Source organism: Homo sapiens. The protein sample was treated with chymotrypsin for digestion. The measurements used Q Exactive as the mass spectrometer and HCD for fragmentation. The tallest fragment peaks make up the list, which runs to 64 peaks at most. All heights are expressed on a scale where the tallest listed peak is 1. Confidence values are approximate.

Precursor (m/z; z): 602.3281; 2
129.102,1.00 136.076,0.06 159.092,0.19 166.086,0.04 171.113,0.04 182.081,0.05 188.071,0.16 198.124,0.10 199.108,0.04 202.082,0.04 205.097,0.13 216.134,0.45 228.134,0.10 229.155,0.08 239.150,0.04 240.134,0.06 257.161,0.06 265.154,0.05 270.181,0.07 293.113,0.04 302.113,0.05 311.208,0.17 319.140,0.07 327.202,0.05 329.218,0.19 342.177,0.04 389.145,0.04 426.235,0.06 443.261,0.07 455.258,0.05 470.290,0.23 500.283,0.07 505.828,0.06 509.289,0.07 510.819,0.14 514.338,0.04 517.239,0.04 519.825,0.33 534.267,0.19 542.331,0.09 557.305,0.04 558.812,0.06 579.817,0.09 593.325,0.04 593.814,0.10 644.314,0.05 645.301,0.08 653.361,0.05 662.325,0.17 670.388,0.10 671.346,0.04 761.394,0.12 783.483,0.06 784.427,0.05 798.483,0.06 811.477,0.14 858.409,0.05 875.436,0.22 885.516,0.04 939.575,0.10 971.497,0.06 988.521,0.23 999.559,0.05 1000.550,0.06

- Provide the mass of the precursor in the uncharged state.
  A neutral mass of 1202.642 Da follows from (m/z − 1.00728) × 2.

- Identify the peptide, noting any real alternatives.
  {"SKLNVQKSNW": "high, 99%"}

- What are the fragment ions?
  159.092 immonium W, 198.124 b2-H2O, 199.108 b2-NH3, 202.082 internal SN, 205.097 y1, 216.134 b2, 228.134 internal LN, 257.161 internal QK, 302.113 y2-NH3, 311.208 b3-H2O, 319.140 y2, 327.202 internal LNV, 329.218 b3, 342.177 internal NVQ, 389.145 y3-NH3, 426.235 b4-NH3, 443.261 b4, 455.258 internal LNVQ, 500.283 b9(2+), 514.338 a5, 517.239 y4-NH3, 534.267 y4, 542.331 b5, 558.812 y9(2+), 593.325 p-H2O(2+), 593.814 p-NH3(2+), 644.314 y5-H2O, 645.301 y5-NH3, 653.361 b6-NH3, 662.325 y5, 670.388 b6, 761.394 y6, 798.483 b7, 858.409 y7-NH3, 875.436 y7, 885.516 b8, 971.497 y8-NH3, 988.521 y8, 999.559 b9

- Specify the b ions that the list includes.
  b2, b3, b4, b5, b6, b7, b8 and b9.